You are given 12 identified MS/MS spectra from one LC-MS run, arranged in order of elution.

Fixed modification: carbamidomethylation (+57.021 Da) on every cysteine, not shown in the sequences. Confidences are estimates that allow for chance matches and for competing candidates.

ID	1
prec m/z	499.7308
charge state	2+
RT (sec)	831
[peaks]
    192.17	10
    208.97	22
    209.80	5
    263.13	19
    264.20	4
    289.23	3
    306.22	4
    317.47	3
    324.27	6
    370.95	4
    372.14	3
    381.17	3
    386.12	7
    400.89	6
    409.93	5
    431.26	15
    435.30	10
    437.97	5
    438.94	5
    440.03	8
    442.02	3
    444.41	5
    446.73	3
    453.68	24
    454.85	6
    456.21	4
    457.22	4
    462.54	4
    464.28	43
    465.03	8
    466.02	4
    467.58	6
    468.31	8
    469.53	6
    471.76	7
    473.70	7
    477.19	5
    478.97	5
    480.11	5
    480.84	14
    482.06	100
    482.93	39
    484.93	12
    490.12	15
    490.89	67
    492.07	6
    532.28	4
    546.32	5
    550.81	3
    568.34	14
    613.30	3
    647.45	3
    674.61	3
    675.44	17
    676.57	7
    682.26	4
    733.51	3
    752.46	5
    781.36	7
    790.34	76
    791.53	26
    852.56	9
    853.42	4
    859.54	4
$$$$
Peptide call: AHDEN[Deamidated]NVAK (confidence 98%)
Assignments: b2-NH3 = 192.17 | b2 = 208.97 | b3-H2O = 306.22 | b3 = 324.27 | y4 = 431.26 | b4-H2O = 435.30 | y8++ = 464.28 | precursor-H2O++ = 490.89 | y5 = 546.32 | b5 = 568.34 | y6 = 675.44 | y6 iso1 = 676.57 | b6 = 682.26 | b7 = 781.36 | y7 = 790.34 | y7 iso1 = 791.53 | b8 = 852.56 | b8 iso1 = 853.42

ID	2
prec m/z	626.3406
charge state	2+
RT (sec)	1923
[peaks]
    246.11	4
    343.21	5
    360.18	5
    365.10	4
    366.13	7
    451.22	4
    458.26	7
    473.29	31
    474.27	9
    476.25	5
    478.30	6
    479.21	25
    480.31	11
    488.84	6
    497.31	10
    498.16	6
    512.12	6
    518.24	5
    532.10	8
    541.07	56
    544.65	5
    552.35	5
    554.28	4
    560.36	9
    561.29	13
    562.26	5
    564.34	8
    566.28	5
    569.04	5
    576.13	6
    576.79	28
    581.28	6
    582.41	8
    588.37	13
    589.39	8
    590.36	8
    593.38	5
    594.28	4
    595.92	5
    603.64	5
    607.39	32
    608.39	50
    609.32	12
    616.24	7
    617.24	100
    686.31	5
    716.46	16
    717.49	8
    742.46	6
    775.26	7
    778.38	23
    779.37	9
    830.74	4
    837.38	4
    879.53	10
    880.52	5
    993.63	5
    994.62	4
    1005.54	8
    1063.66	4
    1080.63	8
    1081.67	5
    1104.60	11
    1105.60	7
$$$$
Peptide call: VASNYKDINVK via the M+1 peak (confidence 99%)
Assignments: y2 = 246.11 | y3-NH3 = 343.21 | y3 = 360.18 | y4 = 473.29 | y4 iso1 = 474.27 | y8++ = 497.31 | b5-NH3 = 518.24 | y9++ = 541.07 | y10++ = 576.79 | y5 = 588.37 | precursor-H2O++ = 617.24 | y6 = 716.46 | y6 iso1 = 717.49 | b7 = 778.38 | b7 iso1 = 779.37 | y7 = 879.53 | y7 iso1 = 880.52 | y8 = 993.63 | b9 = 1005.54 | y9-NH3 = 1063.66 | y9 = 1080.63 | y9 iso1 = 1081.67 | b10 = 1104.60 | b10 iso1 = 1105.60

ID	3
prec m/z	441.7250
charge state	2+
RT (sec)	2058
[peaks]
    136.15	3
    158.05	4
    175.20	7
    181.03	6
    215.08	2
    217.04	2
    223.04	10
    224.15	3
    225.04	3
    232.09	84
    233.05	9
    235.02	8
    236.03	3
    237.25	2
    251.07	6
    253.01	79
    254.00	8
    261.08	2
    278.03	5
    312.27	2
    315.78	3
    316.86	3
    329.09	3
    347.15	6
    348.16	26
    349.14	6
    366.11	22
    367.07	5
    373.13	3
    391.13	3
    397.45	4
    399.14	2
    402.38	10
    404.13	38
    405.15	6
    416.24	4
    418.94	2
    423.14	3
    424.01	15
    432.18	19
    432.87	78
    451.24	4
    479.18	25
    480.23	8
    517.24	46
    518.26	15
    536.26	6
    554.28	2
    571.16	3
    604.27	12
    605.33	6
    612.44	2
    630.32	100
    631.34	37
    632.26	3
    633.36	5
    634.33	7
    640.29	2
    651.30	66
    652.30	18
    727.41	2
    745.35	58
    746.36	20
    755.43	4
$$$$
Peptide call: HDLLGN[Deamidated]GR (confidence 99%)
Assignments: y1-NH3 = 158.05 | y1 = 175.20 | y2-NH3 = 215.08 | a2 = 225.04 | y2 = 232.09 | b2-H2O = 235.02 | b2 = 253.01 | y3-H2O = 329.09 | y3 = 347.15 | b3-H2O = 348.16 | b3 = 366.11 | b3 iso1 = 367.07 | y4 = 404.13 | y4 iso1 = 405.15 | precursor-H2O++ = 432.87 | a4 = 451.24 | b4 = 479.18 | b4 iso1 = 480.23 | y5 = 517.24 | b5 = 536.26 | y6 = 630.32 | y6 iso1 = 631.34 | b6-H2O = 633.36 | b6-NH3 = 634.33 | b6 = 651.30 | b6 iso1 = 652.30 | y7-H2O = 727.41 | y7 = 745.35 | y7 iso1 = 746.36

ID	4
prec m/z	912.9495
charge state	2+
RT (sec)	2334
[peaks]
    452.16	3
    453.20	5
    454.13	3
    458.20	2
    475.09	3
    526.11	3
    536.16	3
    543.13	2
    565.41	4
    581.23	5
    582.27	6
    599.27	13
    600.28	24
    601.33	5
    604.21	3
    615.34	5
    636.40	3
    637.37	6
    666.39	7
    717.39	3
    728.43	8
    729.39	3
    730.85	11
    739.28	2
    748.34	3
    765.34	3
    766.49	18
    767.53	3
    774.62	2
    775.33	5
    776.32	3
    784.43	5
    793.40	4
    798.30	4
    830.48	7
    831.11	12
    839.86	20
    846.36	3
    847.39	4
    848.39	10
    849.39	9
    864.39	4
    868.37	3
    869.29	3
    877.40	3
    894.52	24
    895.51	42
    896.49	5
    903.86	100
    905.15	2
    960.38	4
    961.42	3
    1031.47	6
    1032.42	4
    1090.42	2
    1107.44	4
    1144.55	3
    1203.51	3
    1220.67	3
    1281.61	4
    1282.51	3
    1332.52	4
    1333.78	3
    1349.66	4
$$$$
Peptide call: QREEHIANEIEQAEK via the M+1 peak (confidence 99%)
Assignments: y4-NH3 = 458.20 | b4-NH3 = 526.11 | b4 = 543.13 | y5 = 604.21 | y6 = 717.39 | a6 = 765.34 | b6-H2O = 775.33 | b6 = 793.40 | b7-NH3 = 847.39 | y14++ = 848.39 | b7 = 864.39 | precursor-H2O++ = 903.86 | y9 = 1031.47 | y9 iso1 = 1032.42 | b9-NH3 = 1090.42 | b9 = 1107.44 | y10 = 1144.55 | b10-NH3 = 1203.51 | b10 = 1220.67 | y11 = 1281.61 | y11 iso1 = 1282.51 | b11-NH3 = 1332.52 | b11 = 1349.66

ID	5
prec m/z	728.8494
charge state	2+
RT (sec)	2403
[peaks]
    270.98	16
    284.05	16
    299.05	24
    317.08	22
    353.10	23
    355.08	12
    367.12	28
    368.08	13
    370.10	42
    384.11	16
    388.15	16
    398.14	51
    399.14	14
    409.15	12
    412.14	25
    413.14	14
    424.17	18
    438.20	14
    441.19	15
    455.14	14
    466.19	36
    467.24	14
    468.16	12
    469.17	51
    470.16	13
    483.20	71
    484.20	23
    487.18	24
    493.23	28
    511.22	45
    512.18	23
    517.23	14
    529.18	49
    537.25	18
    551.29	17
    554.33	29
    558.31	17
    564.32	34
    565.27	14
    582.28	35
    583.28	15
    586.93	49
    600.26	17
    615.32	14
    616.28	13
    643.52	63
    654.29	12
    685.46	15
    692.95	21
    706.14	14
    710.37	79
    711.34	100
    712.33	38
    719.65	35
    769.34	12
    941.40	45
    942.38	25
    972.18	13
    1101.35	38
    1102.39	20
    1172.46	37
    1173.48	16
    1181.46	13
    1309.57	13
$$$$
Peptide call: GIIACGDDEHLQK via the M+1 peak (confidence 99%)
Assignments: b3 = 284.05 | b4 = 355.08 | y3-H2O = 370.10 | y3 = 388.15 | a5 = 487.18 | y9++ = 551.29 | b6-H2O = 554.33 | y10++ = 586.93 | y11++ = 643.52 | y5 = 654.29 | precursor-H2O++ = 719.65 | y6 = 769.34 | y8 = 941.40 | y8 iso1 = 942.38 | y9 = 1101.35 | y9 iso1 = 1102.39 | y10 = 1172.46 | y10 iso1 = 1173.48 | b11 = 1181.46 | b12 = 1309.57

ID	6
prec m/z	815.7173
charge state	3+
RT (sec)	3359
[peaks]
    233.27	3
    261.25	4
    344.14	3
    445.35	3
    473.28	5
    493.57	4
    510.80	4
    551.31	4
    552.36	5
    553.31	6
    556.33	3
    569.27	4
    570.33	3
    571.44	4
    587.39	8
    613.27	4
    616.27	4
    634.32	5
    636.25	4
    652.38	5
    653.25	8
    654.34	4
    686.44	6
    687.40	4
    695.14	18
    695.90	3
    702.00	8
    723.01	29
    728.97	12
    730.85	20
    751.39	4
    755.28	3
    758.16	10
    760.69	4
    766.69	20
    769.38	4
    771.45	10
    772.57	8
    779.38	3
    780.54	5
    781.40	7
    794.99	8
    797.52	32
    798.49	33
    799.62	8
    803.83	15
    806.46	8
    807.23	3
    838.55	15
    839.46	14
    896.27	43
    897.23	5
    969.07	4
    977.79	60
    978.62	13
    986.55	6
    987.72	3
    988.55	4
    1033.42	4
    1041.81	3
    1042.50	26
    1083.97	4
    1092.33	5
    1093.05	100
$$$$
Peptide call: FLTEYDSEAPAAYPHVHHMTK via the M+1 peak (confidence 99%)
Assignments: b2 = 261.25 | b4-H2O = 473.28 | y5 = 653.25 | y12++ or y18+++ = 695.14 | y19-H2O+++ or y19-NH3+++ = 723.01 | y19+++ = 728.97 | y13++ = 730.85 | b6-H2O = 751.39 | y20+++ or b20+++ = 766.69 | b6 = 769.38 | y14++ = 794.99 | y16++ or b16++ = 896.27 | y17++ = 977.79 | y8 = 986.55 | y8 iso1 = 987.72

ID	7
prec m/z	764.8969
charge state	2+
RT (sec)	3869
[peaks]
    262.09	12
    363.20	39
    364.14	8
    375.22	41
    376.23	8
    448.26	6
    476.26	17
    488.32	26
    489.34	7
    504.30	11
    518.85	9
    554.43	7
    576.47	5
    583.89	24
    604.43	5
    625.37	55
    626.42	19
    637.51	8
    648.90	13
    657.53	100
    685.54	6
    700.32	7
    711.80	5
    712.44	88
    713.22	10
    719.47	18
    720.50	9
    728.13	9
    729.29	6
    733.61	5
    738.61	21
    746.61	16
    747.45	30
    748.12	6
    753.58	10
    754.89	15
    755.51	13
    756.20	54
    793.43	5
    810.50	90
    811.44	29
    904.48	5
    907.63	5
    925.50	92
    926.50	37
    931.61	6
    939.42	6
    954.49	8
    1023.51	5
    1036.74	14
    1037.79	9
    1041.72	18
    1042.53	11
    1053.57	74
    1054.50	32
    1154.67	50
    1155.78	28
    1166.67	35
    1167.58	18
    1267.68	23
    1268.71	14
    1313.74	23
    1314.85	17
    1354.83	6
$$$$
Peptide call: SQFLQN[Deamidated]GQHILSR (confidence 98%)
Assignments: y2 = 262.09 | b3 = 363.20 | b3 iso1 = 364.14 | y3 = 375.22 | y3 iso1 = 376.23 | a4 = 448.26 | b4 = 476.26 | y4 = 488.32 | y4 iso1 = 489.34 | a5 = 576.47 | y10++ = 583.89 | b5 = 604.43 | y5 = 625.37 | y5 iso1 = 626.42 | y11++ = 657.53 | y12-H2O++ = 712.44 | b6 = 719.47 | b6 iso1 = 720.50 | y6 = 753.58 | precursor-H2O++ = 756.20 | y7-NH3 = 793.43 | y7 = 810.50 | y7 iso1 = 811.44 | b8 = 904.48 | y8-H2O = 907.63 | y8 = 925.50 | y8 iso1 = 926.50 | b9-H2O = 1023.51 | y9 = 1053.57 | y9 iso1 = 1054.50 | b10 = 1154.67 | b10 iso1 = 1155.78 | y10 = 1166.67 | y10 iso1 = 1167.58 | b11 = 1267.68 | b11 iso1 = 1268.71 | y11 = 1313.74 | y11 iso1 = 1314.85 | b12 = 1354.83

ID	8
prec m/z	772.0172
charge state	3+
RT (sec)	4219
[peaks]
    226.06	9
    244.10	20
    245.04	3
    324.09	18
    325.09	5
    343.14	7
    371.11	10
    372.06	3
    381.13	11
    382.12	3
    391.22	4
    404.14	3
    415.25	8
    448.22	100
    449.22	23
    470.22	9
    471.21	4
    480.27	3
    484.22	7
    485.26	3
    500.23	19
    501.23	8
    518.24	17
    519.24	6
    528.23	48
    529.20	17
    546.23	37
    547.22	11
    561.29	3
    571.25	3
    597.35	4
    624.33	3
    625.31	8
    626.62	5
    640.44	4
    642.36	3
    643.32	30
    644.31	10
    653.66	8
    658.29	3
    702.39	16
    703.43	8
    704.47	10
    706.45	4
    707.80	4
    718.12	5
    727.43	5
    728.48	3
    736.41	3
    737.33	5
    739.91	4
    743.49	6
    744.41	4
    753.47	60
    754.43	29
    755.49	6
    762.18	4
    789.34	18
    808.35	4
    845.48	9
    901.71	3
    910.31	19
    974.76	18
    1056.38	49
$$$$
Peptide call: AMYEELAAEGEENSGTHALYK via the M+1 peak (confidence 90%)
Assignments: b5 = 624.33 | y12++ or b12-H2O++ = 653.66 | y19+++ = 704.47 | y13++ = 718.12 | b6 = 737.33 | y14++ = 753.47 | y7 = 789.34 | b7 = 808.35 | y16++ = 845.48 | b17++ or y17++ = 910.31 | y18++ = 974.76 | y19++ = 1056.38

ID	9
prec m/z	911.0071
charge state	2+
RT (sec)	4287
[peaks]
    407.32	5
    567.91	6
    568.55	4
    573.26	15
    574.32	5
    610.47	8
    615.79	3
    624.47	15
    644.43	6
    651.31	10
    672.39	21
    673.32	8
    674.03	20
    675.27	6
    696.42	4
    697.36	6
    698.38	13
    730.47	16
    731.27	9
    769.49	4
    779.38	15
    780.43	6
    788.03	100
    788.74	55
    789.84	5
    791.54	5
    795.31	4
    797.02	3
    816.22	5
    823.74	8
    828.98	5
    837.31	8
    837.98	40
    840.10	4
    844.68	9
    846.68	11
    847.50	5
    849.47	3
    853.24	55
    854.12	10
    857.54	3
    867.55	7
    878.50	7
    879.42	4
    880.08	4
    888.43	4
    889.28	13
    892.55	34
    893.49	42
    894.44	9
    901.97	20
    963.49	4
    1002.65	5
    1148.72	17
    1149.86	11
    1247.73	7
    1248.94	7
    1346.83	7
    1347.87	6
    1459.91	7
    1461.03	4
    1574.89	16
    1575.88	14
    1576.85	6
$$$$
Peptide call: DTSLRVPHGGGGIVLDVK via the M+1 peak (confidence 99%)
Assignments: b5 or y5 = 573.26 | y13++ or b13++ = 624.47 | a6 = 644.43 | b6 = 672.39 | b6 iso1 = 673.32 | b14++ = 674.03 | b15++ = 730.47 | b7 = 769.49 | b16++ = 788.03 | y17++ = 853.24 | y9 = 857.54 | a8 = 878.50 | b8-H2O = 888.43 | b8-NH3 = 889.28 | b9 = 963.49 | b10-H2O = 1002.65 | y12 = 1148.72 | y12 iso1 = 1149.86 | b14 = 1346.83 | b14 iso1 = 1347.87 | b15 = 1459.91 | b15 iso1 = 1461.03 | b16 = 1574.89 | b16 iso1 = 1575.88

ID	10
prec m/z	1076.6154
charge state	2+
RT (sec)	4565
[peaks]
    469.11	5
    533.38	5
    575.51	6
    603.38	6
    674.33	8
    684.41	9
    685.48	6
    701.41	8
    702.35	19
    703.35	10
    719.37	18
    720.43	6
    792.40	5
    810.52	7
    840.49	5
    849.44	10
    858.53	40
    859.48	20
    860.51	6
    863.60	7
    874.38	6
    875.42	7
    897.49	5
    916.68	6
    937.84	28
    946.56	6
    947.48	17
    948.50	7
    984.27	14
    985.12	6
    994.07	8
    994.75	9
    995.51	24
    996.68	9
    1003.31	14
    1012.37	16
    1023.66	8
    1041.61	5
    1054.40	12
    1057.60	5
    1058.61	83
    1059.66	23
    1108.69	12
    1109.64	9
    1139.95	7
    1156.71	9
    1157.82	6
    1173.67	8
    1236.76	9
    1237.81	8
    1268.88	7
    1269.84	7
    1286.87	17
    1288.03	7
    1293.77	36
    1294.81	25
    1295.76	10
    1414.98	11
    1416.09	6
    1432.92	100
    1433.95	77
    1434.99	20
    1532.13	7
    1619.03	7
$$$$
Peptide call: ALGYTNVPVKLHPEVTATLK via the M+1 peak (confidence 99%)
Assignments: y5 = 533.38 | b6-NH3 = 603.38 | b7-H2O = 701.41 | b7-NH3 = 702.35 | b7-NH3 iso1 = 703.35 | b7 = 719.37 | b7 iso1 = 720.43 | y8-H2O = 840.49 | y8 = 858.53 | y8 iso1 = 859.48 | b9-H2O = 897.49 | y18++ = 984.27 | y9 = 995.51 | y9 iso1 = 996.68 | b19++ = 1003.31 | y10 = 1108.69 | y10 iso1 = 1109.64 | b11 = 1156.71 | b11 iso1 = 1157.82 | y11 = 1236.76 | y11 iso1 = 1237.81 | b12 = 1293.77 | b12 iso1 = 1294.81 | y13 = 1432.92 | y13 iso1 = 1433.95 | b15 = 1619.03

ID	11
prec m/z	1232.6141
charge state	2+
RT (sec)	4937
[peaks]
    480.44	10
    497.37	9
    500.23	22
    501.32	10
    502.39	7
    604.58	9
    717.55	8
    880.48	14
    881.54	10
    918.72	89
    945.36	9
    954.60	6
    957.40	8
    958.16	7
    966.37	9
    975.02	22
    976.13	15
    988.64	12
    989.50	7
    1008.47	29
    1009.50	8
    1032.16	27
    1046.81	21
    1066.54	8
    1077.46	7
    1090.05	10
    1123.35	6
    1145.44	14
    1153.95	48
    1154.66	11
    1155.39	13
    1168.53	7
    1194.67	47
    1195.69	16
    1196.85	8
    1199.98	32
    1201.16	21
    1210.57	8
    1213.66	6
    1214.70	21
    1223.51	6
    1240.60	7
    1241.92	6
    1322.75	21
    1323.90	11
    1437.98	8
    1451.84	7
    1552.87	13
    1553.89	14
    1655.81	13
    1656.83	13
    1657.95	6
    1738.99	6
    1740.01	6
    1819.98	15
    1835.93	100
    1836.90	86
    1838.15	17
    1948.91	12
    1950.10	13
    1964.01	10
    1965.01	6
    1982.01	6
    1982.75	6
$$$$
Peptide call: GTQDILPGETEKWQYIEQTAR via the M+1 peak (confidence 99%)
Assignments: b5-H2O = 497.37 | y7 = 880.48 | y7 iso1 = 881.54 | y15++ = 918.72 | y16++ = 975.02 | y8 = 1008.47 | y8 iso1 = 1009.50 | y9 = 1194.67 | y9 iso1 = 1195.69 | y10 = 1322.75 | y10 iso1 = 1323.90 | y11 = 1451.84 | y12 = 1552.87 | y12 iso1 = 1553.89 | y14 = 1738.99 | y14 iso1 = 1740.01 | y15 = 1835.93 | y15 iso1 = 1836.90 | y16 = 1948.91 | y16 iso1 = 1950.10

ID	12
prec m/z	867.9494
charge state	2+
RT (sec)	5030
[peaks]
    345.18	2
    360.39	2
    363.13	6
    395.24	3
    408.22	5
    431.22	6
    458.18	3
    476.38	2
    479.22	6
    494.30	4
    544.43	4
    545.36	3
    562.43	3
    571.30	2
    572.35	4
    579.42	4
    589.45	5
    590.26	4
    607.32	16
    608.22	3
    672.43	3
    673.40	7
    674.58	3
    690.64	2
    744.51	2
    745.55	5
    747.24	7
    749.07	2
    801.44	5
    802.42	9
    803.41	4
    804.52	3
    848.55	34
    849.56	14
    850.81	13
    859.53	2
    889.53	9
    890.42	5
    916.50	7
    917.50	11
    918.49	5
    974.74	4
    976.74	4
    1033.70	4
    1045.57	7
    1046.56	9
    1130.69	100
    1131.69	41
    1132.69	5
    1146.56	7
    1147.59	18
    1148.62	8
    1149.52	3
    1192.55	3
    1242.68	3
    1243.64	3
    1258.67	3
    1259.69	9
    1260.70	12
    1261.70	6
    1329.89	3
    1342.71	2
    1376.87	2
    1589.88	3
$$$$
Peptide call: FNTILTEN[Deamidated]GAEIANVK (confidence 90%)
Assignments: b3-H2O = 345.18 | y3 = 360.39 | b3 = 363.13 | y4 = 431.22 | b4-H2O = 458.18 | b4 = 476.38 | y5 = 544.43 | b5-H2O = 571.30 | b5-NH3 = 572.35 | b5 = 589.45 | b6-H2O = 672.43 | y7 = 744.51 | b7-NH3 = 802.42 | b7-NH3 iso1 = 803.41 | b8-NH3 = 917.50 | b8-NH3 iso1 = 918.49 | y11 = 1146.56 | y12-NH3 = 1242.68 | y12-NH3 iso1 = 1243.64 | y12 = 1259.69

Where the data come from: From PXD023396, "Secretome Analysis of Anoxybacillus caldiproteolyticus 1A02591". organism=Thermaerobacillus caldiproteolyticus. Culture supernatant after 12 h at 55°C in casein medium; proteins precipitated with TCA/acetone, denatured in guanidine-HCl, reduced, alkylated, trypsin digested, ZipTip C18 desalted; LC-MS/MS on LTQ Orbitrap Elite. Recorded for this sample: strain: 1A02591; material: culture supernatant (secretome); medium: casein medium (0.3% casein, 0.2% yeast extract, artificial seawater, pH 7.5); time: 12 h growth at 55°C; extract: TCA/acetone precipitated proteins, trypsin digest; genome: JAEILW000000000. Digestion was done with trypsin. The spectra come from LTQ Orbitrap Elite, and fragmentation was by CID. The fragment scans are low resolution (about ±0.5 m/z).